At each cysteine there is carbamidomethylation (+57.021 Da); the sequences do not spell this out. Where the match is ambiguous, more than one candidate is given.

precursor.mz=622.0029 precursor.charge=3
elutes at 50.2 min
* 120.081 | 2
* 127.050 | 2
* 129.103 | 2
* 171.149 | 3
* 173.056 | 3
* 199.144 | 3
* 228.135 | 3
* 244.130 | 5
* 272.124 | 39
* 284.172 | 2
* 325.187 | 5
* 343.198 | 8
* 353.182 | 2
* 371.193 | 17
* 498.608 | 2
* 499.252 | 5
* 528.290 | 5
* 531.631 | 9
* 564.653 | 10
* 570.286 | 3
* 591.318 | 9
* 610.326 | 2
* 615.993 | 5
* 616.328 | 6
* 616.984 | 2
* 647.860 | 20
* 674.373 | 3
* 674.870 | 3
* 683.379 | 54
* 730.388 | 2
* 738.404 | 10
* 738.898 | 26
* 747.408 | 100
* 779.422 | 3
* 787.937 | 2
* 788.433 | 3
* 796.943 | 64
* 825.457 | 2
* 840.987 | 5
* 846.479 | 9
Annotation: 747.408 is y13++, 796.943 is y14++, 683.379 is b7, 272.124 is b3, 738.898 is y13-NH3++, 647.860 is y11++, 371.193 is b4, 738.404 is y13-H2O++, 564.653 is y15+++, 531.631 is y14+++, 846.479 is y15++, 591.318 is y10++, 343.198 is a4, 616.328 is precursor-NH3+++, 244.130 is a3, 499.252 is b5, 171.149 is internal VV-CO, 199.144 is internal VV, 173.056 is b2, 674.870 is y12-NH3++, 570.286 is b6, 788.433 is y14-NH3++, 674.373 is y12-H2O++, 228.135 is internal VQ, 825.457 is y7, 353.182 is b4-H2O, 787.937 is y14-H2O++, 284.172 is y2, 129.103 is y1-H2O
Shortlist:
- GDVVQAIEQVLNGKEHK - 99%
Modifications: none | Molecular formula: C80H134N24O27 | Calculated mass: 1862.9850 Da | Precursor mass error: +1.0 ppm | Bond coverage: 8 of 16

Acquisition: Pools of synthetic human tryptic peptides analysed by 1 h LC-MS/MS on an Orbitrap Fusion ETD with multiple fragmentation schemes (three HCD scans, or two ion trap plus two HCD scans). Fragmentation method: HCD. Source: synthetic peptides.